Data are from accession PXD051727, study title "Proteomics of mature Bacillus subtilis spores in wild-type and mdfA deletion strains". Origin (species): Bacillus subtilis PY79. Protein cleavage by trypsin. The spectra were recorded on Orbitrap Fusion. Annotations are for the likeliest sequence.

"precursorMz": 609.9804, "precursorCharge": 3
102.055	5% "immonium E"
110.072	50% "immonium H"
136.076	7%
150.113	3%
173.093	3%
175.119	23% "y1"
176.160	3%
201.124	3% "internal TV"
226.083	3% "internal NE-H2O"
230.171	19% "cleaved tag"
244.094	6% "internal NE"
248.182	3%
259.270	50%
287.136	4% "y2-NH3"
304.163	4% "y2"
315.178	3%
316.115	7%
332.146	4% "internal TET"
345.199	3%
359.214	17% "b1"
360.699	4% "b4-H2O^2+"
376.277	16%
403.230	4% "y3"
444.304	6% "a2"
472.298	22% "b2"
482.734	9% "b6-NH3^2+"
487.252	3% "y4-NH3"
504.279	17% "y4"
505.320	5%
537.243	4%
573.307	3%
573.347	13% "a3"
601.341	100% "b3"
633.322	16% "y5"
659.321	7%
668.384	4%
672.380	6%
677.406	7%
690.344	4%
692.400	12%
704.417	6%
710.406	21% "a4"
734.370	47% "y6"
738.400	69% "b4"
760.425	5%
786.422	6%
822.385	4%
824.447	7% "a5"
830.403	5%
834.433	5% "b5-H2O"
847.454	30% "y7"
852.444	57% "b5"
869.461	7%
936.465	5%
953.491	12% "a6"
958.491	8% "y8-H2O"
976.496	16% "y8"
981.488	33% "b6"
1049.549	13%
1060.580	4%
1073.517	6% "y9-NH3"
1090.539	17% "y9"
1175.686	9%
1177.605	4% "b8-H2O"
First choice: [TMT6plex]-ELEHNELTETVER
Match confidence: 99%
Other contenders: none close
Error: -1.1 ppm; Matched intensity: 75%; Backbone bonds with an ion: 12 of 12; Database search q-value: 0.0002; Source protein: Chemotaxis protein CheA (cheA, P29072); Residues: 325-337; Order not fixed by the main ion series: none